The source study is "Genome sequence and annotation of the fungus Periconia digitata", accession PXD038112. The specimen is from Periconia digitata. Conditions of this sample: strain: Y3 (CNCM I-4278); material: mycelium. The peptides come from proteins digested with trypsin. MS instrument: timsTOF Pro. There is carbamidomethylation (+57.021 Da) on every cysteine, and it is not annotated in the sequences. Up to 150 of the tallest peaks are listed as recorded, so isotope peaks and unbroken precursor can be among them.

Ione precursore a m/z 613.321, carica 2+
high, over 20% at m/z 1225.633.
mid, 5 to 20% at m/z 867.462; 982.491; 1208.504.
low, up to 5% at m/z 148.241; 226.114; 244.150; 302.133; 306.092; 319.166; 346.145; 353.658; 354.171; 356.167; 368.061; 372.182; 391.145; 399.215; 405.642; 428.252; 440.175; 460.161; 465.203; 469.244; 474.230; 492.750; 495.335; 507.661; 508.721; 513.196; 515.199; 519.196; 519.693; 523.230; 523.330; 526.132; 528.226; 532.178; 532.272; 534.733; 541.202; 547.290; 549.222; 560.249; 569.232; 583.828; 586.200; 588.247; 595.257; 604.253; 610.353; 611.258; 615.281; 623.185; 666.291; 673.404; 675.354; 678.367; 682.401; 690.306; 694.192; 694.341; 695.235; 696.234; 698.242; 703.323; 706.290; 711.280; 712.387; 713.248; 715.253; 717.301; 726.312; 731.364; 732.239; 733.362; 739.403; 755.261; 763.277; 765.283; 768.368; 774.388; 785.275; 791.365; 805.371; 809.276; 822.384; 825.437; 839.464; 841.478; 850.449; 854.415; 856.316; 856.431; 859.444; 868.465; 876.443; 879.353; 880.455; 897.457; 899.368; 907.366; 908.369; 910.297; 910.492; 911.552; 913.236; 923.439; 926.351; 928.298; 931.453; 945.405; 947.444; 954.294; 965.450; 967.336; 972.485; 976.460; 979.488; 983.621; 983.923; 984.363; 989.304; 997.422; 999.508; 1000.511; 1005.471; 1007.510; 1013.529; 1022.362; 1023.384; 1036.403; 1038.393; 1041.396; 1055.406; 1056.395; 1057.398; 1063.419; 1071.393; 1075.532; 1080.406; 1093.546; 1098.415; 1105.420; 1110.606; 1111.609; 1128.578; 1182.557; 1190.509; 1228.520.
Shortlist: {"GRPLVSEQDKP": "99%"}
Modifications: none | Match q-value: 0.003 | Taxon: Periconia digitata | Measured neutral mass: 1224.627 Da | Specificity: one end was not made by the enzyme
Peak assignments:
982.491 → b9
867.462 → b8
739.403 → b7
523.330 → b5
897.457 → y8-H2O
868.465 → b8 isotope
839.464 → a8
495.335 → a5
965.450 → b9-NH3
703.323 → y6
610.353 → b6
547.290 → b10-NH3^2+
850.449 → b8-NH3
1093.546 → b10-NH3
469.244 → y4-H2O